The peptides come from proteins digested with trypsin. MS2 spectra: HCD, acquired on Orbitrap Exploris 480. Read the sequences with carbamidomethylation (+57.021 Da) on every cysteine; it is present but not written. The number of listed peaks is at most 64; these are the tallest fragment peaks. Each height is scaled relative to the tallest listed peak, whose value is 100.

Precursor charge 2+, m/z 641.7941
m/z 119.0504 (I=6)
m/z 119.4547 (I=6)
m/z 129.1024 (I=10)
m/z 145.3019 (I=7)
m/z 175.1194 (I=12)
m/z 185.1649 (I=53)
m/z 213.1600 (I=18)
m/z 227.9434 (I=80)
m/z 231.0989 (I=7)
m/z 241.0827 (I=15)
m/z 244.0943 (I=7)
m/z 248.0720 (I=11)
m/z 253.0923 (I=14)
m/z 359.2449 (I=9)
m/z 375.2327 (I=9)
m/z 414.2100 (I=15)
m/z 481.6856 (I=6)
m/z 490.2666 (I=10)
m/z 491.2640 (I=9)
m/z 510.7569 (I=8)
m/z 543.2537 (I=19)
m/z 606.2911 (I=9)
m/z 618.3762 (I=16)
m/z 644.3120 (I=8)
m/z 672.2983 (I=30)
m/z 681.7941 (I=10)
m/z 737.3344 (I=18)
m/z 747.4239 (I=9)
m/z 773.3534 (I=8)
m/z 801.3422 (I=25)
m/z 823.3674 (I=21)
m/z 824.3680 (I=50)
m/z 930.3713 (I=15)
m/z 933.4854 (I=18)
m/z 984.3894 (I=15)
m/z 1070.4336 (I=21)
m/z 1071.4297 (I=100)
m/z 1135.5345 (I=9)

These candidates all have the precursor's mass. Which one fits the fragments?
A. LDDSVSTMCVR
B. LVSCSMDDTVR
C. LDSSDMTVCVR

Candidate B: LVSCSMDDTVR.

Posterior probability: 99%
Ion assignments: 185.1649 is a2, 1070.4336 is y9, 823.3674 is y7, 213.1600 is b2, 175.1194 is y1, 490.2666 is y4, 375.2327 is y3